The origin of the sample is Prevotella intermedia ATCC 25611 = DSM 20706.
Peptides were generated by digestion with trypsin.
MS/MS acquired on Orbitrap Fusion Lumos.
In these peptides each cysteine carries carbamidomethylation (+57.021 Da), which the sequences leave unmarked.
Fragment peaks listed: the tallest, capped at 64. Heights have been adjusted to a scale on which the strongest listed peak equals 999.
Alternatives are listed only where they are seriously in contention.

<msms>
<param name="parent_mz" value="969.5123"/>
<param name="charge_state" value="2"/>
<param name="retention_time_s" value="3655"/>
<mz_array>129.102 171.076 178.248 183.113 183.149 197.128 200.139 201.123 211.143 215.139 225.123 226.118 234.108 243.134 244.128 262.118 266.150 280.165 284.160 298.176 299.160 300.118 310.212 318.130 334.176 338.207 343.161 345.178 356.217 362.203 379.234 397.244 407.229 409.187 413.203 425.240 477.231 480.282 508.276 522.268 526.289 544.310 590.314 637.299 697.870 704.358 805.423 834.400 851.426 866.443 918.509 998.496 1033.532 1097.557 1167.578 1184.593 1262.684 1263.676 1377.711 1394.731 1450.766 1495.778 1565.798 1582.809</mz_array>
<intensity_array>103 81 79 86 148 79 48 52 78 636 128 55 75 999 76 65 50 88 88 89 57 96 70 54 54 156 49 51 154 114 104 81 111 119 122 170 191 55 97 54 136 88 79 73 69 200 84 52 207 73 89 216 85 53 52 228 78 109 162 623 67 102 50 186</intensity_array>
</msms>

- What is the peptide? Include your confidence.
  ELISTPISVFFNIDKTN
ID confidence: 99%

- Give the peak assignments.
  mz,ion
234.11,y2
362.20,y3
477.23,y4
590.31,y5
704.36,y6
851.43,y7
998.50,y8
1097.56,y9
1184.59,y10
1394.73,y12
697.87,y12 2+
1495.78,y13
1582.81,y14
243.13,b2
356.22,b3
345.18,y3-NH3
834.40,y7-NH3
1377.71,y12-NH3
225.12,b2-H2O
338.21,b3-H2O
425.24,b4-H2O
526.29,b5-H2O
215.14,a2
183.11,int(IS-H2O)
183.15,int(PI-CO)
201.12,int(IS)
211.14,int(PI)
244.13,int(DK)
262.12,int(FN)
280.17,int(PIS-H2O)
298.18,int(PIS)
334.18,int(SVF)
343.16,int(NID)
397.24,int(PISV)
409.19,int(FFN)
522.27,int(FFNI)
544.31,int(PISVF)

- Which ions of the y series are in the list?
  y2, y3, y4, y5, y6, y7, y8, y9, y10, y12, y13 and y14.

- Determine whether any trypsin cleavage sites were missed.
  Yes, 1; the enzyme did not cut after K15.

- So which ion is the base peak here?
  m/z 243.134 is b2: the first 2 residues (EL), charge 1+.

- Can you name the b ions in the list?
  b2 and b3.